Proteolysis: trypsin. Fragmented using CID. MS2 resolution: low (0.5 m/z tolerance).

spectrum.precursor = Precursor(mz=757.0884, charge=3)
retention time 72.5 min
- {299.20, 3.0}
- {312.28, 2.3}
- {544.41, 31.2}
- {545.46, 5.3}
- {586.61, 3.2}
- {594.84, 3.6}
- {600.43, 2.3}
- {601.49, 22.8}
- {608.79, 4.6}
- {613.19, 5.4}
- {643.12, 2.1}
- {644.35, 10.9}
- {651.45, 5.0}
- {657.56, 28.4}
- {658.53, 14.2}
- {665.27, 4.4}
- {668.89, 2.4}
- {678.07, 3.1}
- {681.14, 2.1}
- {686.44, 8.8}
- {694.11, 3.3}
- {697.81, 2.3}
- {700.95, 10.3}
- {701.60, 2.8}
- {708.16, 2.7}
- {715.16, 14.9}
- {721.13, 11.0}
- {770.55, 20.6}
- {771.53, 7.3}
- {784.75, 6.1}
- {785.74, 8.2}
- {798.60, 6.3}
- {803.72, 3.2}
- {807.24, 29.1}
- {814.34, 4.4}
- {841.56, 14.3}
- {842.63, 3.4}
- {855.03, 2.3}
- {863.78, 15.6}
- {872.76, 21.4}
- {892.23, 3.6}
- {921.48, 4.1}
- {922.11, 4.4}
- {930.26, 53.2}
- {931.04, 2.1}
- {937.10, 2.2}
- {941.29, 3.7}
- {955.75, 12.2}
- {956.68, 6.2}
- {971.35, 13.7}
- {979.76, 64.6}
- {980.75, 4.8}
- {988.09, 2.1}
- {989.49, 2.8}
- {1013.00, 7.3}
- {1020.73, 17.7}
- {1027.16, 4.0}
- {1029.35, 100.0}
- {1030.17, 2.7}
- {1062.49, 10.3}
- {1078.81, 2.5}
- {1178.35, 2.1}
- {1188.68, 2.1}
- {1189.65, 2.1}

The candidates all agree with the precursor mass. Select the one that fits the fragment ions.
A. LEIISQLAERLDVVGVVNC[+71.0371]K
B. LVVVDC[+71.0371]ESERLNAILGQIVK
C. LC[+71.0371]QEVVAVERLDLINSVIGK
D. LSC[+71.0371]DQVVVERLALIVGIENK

The answer is B, LVVVDC[+71.0371]ESERLNAILGQIVK. b and y ions with a match: 3 for A, 21 for B, 6 for C and 8 for D.

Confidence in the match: fairly confident, 90%
Fragment annotation: 312.28 = b3, 544.41 = y5, 545.46 = y5 isotope, 601.49 = b10²⁺, 613.19 = y11²⁺, 657.56 = y6, 658.53 = y6 isotope, 686.44 = y18³⁺, 715.16 = b12²⁺, 721.13 = y13²⁺, 770.55 = y7, 771.53 = y7 isotope, 785.74 = y14²⁺, 807.24 = b14²⁺, 841.56 = y8, 842.63 = y8 isotope, 863.78 = b15²⁺ or y15-H2O²⁺, 872.76 = y15²⁺, 892.23 = b16²⁺, 930.26 = y16²⁺, 955.75 = y9, 956.68 = y9 isotope, 979.76 = y17²⁺, 1029.35 = y18²⁺, 1062.49 = b19²⁺, 1078.81 = y19²⁺